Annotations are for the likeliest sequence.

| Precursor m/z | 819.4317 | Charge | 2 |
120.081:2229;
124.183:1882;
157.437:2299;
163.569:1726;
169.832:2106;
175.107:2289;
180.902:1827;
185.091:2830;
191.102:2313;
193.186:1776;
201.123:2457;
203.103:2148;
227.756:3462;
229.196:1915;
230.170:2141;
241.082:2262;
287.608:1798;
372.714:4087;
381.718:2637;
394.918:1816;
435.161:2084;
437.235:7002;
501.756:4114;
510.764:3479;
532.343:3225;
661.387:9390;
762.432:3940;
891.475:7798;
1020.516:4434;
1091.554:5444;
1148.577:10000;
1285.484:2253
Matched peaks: 175.107 -> internal TT-CO, 185.091 -> internal TT-H2O, 191.102 -> y2, 201.123 -> internal VT, 203.103 -> internal TT, 532.343 -> b2, 661.387 -> b3, 762.432 -> b4, 891.475 -> b5, 1020.516 -> b6, 1091.554 -> b7, 1148.577 -> b8
Peptide call: [TMTpro]-QVETEEAGVVTTA
Confidence: 0.99
Also possible: n/a
Modified residues: a TMTpro tag on the N-terminus; Mass error: +0.5 ppm; Intensity explained: 52%; Source protein: PC4 and SFRS1-interacting protein (PSIP1, O75475); Location: 156-168; Peptide ends: one end was not made by the enzyme

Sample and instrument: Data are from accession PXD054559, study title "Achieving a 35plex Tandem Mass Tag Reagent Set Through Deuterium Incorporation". Sample organism: Homo sapiens. Sample details: material: cells. Protease: trypsin. The fragmentation method was HCD.